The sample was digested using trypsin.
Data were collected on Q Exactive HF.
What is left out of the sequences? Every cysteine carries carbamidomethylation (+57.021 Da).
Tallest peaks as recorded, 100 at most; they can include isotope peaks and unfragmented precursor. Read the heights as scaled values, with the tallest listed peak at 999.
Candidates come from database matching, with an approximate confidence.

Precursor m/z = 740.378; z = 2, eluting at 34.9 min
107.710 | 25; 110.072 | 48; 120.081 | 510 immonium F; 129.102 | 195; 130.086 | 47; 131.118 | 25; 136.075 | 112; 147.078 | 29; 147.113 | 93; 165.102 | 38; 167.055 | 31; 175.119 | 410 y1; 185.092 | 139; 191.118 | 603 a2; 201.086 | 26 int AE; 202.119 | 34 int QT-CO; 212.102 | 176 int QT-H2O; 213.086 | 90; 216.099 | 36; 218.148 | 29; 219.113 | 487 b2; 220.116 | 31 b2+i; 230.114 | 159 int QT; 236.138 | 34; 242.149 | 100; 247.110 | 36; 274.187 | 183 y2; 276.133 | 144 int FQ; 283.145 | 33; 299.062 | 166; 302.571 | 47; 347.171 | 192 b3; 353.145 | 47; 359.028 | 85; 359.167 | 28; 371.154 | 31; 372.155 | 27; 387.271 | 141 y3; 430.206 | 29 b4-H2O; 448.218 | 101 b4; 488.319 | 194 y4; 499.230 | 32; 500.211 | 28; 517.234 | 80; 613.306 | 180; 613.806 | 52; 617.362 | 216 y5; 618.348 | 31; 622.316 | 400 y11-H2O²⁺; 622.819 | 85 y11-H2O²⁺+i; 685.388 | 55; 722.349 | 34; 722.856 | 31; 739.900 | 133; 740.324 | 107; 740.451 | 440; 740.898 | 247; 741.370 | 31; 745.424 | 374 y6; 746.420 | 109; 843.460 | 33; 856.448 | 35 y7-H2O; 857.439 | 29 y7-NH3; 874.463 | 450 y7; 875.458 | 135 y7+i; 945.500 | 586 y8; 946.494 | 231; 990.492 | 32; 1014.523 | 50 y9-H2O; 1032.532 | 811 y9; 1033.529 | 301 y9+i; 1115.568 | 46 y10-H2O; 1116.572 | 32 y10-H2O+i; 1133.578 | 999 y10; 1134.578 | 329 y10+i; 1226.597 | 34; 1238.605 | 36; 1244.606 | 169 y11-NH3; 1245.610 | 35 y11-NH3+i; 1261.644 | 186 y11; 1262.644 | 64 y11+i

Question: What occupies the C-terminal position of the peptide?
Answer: Arginine, i.e. R.

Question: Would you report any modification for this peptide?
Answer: None to report.

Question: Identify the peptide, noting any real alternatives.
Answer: AFQTSAEQETLVR
Confidence in the match: almost certain, 99%